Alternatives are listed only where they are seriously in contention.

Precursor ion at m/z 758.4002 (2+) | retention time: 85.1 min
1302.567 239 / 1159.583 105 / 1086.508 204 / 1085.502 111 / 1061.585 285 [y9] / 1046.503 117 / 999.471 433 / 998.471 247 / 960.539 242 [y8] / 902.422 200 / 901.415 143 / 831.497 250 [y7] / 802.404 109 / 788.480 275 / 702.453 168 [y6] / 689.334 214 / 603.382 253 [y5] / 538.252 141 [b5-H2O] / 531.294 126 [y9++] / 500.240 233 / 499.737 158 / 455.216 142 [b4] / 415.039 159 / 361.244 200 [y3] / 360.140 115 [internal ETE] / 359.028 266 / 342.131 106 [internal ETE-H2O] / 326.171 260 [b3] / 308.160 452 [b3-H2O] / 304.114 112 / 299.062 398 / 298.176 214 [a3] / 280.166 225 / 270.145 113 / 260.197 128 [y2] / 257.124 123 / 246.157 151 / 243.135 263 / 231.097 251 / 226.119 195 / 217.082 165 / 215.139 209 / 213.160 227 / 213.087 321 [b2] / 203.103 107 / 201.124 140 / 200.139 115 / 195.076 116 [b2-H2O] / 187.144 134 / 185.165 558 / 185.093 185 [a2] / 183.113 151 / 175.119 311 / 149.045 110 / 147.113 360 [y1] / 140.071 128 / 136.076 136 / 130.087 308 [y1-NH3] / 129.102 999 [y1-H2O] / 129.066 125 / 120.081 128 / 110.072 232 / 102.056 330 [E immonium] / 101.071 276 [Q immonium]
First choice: (pyro)-QTIETEEVNKTLK [near certain]
Chemical formula: C65H110N16O25 | Intensity explained: 43% | Protein match: Rho GTPase-activating protein 4 (ARHGAP4, P98171) | Position in protein: 372-384 | Protein's organism: Homo sapiens | Measured neutral mass: 1514.786 Da | Stretches of unproven order: Q1-T2, N9-K10

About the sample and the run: Taxon: Homo sapiens. Conditions of this sample: material: peripheral blood mononuclear cells; treatment: inflammatory stimulation; extract: cytoplasmic protein fraction; method: Q Exactive, shotgun LC-MS/MS. Proteolysis: trypsin. For these spectra the fragmentation method was HCD.